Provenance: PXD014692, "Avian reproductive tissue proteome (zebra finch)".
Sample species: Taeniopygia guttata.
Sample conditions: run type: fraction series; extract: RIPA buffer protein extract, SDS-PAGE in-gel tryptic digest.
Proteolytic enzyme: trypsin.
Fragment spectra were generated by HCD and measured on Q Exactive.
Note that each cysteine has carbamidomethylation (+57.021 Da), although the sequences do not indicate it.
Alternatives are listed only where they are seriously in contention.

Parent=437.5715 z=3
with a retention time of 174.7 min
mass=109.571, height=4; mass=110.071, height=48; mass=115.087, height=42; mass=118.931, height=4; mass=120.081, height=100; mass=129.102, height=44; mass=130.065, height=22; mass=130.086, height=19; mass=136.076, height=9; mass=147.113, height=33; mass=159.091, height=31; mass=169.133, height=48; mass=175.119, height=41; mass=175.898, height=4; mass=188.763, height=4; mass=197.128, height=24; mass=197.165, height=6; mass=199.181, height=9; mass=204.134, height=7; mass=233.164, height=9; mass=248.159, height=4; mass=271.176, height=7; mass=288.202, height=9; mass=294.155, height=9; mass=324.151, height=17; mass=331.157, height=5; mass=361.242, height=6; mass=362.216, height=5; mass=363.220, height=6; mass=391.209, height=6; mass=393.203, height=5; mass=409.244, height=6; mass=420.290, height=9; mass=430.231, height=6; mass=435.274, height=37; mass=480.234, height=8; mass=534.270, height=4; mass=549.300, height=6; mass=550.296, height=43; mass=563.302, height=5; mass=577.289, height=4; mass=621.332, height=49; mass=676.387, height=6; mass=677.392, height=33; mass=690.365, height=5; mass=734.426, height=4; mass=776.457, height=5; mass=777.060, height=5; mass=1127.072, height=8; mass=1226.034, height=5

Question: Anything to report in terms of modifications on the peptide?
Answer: None.

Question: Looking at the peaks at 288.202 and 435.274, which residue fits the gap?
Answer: The observed gap, 147.072, agrees with the residue mass of phenylalanine (F), 147.068.

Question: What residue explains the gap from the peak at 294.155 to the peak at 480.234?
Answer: The gap amounts to 186.079; the matching residue is tryptophan (W) at residue mass 186.079.

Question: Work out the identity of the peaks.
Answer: 175.12 [y1+ +R], 288.20 [y2+ +L], 435.27 [y3+ +F], 550.30 [y4+ +D], 621.33 [y5+ +A], 734.43 [y6+ +L], 294.16 [b3+ +GVH], 480.23 [b4+ +W], 577.29 [b5+ +P], 690.37 [b6+ +L], 271.18 [y2-NH3+], 129.10 [a2+], 110.07 [imm. H], 120.08 [imm. F], 159.09 [imm. W]

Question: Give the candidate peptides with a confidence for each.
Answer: GVHWPLADFLR
Conf.: 99%

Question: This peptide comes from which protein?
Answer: CKLF like MARVEL transmembrane domain containing 3 (CMTM3, H0ZHN8), residues 235 to 245.

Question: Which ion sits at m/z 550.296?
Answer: The signal at m/z 550.296 is annotated y4+: the last 4 residues (DFLR), charge 1+.

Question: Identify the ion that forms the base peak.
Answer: The signal at m/z 120.081 is annotated imm. F: the immonium ion of phenylalanine.

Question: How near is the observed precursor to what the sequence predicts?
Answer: The mass error is -0.4 ppm, as the calculated m/z is 437.5717.